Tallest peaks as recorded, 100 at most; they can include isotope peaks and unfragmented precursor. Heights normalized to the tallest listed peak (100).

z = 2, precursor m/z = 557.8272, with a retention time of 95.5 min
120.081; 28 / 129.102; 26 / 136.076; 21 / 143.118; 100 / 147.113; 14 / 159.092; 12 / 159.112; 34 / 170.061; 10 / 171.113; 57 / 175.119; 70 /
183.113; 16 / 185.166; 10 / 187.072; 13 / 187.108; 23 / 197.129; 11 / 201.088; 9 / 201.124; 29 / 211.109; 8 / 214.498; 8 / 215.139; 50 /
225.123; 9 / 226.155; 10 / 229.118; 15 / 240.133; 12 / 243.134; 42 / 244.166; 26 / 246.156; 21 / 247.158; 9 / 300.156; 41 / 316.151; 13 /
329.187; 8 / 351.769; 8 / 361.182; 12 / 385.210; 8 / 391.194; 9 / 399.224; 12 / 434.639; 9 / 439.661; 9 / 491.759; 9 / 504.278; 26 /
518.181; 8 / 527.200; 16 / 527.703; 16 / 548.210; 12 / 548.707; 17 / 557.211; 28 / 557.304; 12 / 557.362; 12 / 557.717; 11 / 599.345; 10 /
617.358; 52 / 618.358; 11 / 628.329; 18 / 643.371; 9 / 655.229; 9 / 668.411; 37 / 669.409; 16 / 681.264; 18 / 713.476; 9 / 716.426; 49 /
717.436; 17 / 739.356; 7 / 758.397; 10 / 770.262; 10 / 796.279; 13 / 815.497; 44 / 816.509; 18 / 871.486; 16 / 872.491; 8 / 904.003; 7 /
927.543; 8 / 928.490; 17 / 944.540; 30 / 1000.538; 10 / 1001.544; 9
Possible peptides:
1) GIEVVLLTDR [secure, 99%]
Modifications: none; Elemental formula: C49H87N13O16; Precursor mass error: +0.4 ppm; Share of listed intensity explained: 37%; Bond coverage: 7 of 9; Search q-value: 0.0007; From protein: Chaperone protein HtpG (htpG, Q1LKE3); Protein's organism: Cupriavidus metallidurans
Assigned peaks: [(143.12, "a2"), (171.11, "b2"), (175.12, "y1"), (300.16, "b3"), (391.19, "y3"), (399.22, "b4"), (504.28, "y4"), (599.35, "y5-H2O"), (617.36, "y5"), (618.36, "y5 isotope"), (716.43, "y6"), (717.44, "y6 isotope"), (815.50, "y7"), (944.54, "y8")]

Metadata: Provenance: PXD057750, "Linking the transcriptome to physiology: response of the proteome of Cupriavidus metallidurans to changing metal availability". Source species: Cupriavidus metallidurans CH34. Proteolysis was carried out with trypsin. MS/MS on Orbitrap Exploris 480, fragmentation by HCD.